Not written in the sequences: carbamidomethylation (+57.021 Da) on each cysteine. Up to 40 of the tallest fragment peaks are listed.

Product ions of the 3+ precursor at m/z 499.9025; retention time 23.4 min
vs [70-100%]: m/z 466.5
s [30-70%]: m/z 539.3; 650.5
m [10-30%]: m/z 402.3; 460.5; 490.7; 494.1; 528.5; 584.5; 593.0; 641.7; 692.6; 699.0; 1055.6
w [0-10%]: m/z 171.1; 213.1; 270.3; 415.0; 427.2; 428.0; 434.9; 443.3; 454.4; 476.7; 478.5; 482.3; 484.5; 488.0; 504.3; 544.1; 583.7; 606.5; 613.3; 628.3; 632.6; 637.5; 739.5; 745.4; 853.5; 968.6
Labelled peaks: 402.3: y3 +NIR, 539.3: y4 +H, 739.5: y6 +SL, 853.5: y7 +N, 427.2: y7(2+), 968.6: y8 +D, 484.5: y8(2+), 1055.6: y9 +S, 528.5: y9(2+), 593.0: y10(2+) +E, 650.5: y11(2+) +D, 699.0: y12(2+) +P, 466.5: y12(3+), 443.3: b4, 171.1: a2, 460.5: y12-H2O(3+) or y12-NH3(3+), 494.1: precursor-H2O(3+)
Rank 1: TPDESDNSLHNIR [99%]
Mods: none
Chemical formula: C60H96N20O25
Mass error: +0.1 ppm
Bond coverage: 9 of 12
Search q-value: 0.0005
Neutral mass: 1496.686 Da

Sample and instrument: Recorded for this sample: run type: fraction series; organism: Candidatus Nanohaloarchaeum antarcticus with Halorubrum lacusprofundi (enrichment co-culture); material: cells (whole cell protein extract); extract: SDS-PAGE gel slice, in-gel trypsin digest; fraction: gel slice 175-315 kDa. For digestion, trypsin was used. The experiment used Orbitrap Fusion Lumos as its mass spectrometer. Fragment tolerance: 0.5 m/z.